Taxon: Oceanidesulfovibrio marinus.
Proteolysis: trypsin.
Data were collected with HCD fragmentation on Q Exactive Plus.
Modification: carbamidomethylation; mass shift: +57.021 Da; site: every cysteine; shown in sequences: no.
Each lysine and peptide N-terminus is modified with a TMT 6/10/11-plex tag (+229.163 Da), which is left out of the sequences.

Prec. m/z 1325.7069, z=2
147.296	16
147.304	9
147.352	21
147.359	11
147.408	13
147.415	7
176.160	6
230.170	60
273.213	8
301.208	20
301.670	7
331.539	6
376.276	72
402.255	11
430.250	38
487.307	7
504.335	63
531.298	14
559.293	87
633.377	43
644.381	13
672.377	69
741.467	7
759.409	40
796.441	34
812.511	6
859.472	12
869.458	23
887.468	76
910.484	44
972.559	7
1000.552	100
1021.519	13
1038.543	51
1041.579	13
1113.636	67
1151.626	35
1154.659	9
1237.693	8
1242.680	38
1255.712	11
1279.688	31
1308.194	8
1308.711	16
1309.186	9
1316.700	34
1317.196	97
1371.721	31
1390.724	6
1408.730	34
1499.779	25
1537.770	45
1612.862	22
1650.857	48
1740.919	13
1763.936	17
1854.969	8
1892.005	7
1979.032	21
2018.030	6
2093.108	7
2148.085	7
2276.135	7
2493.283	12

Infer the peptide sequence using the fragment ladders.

The precursor ion at m/z 1325.7069 carries charge 2+, so its neutral mass is 2649.399 Da.

Stepping through the y ions from the C-terminus, beginning from water plus a proton (19.018):
y1 376.276: +357.258 = K(+229.16)
y2 504.335: +128.059 = Q
y3 633.377: +129.042 = E
y4 796.441: +163.064 = Y
y5 910.484: +114.043 = N
y6 1038.543: +128.059 = Q
y7 1151.626: +113.083 = L/I
y8 1279.688: +128.062 = Q
y9 1408.730: +129.042 = E
y10 1537.770: +129.040 = E
y11 1650.857: +113.087 = L/I
y12 1763.936: +113.079 = L/I
y13 1892.005: +128.069 = Q
y14 1979.032: +87.027 = S
Whole peptide (MH+) minus the last y ion: 671.37 = unidentified residues

Reading from the N-terminal end, the b series starts at a proton (1.007):
b1 301.208: +300.201 = A with the terminal +229.16
b2 430.250: +129.042 = E
b3 559.293: +129.043 = E
b4 672.377: +113.084 = L/I
b5 759.409: +87.032 = S
b6 887.468: +128.059 = Q
b7 1000.552: +113.084 = L/I
b8 1113.636: +113.084 = L/I
b9 1242.680: +129.044 = E
b10 1371.721: +129.041 = E
b11 1499.779: +128.058 = Q
b12 1612.862: +113.083 = L/I
b13 1740.919: +128.057 = Q
b14 1854.969: +114.050 = N
b15 2018.030: +163.061 = Y
The last b ion falls 614.37 short of MH+ minus water, which corresponds to unidentified residues

Matched to AEEISQIIEEQIQNYEQK, 2649.390 Da calc. Caveat: nothing in these steps tells L from I.

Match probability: 99%
Peak labels:
* 230.170 = tag ion
* 273.213 = a1
* 301.208 = b1
* 376.276 = y1
* 402.255 = a2
* 430.250 = b2
* 487.307 = y2-NH3
* 504.335 = y2
* 531.298 = a3
* 559.293 = b3
* 633.377 = y3
* 644.381 = a4
* 672.377 = b4
* 759.409 = b5
* 796.441 = y4
* 859.472 = a6
* 869.458 = b6-H2O
* 887.468 = b6
* 910.484 = y5
* 972.559 = a7
* 1000.552 = b7
* 1021.519 = y6-NH3
* 1038.543 = y6
* 1113.636 = b8
* 1151.626 = y7
* 1242.680 = b9
* 1279.688 = y8
* 1316.700 = parent-H2O++
* 1317.196 = parent-NH3++
* 1371.721 = b10
* 1390.724 = y9-H2O
* 1408.730 = y9
* 1499.779 = b11
* 1537.770 = y10
* 1612.862 = b12
* 1650.857 = y11
* 1740.919 = b13
* 1763.936 = y12
* 1854.969 = b14
* 1892.005 = y13
* 1979.032 = y14
* 2018.030 = b15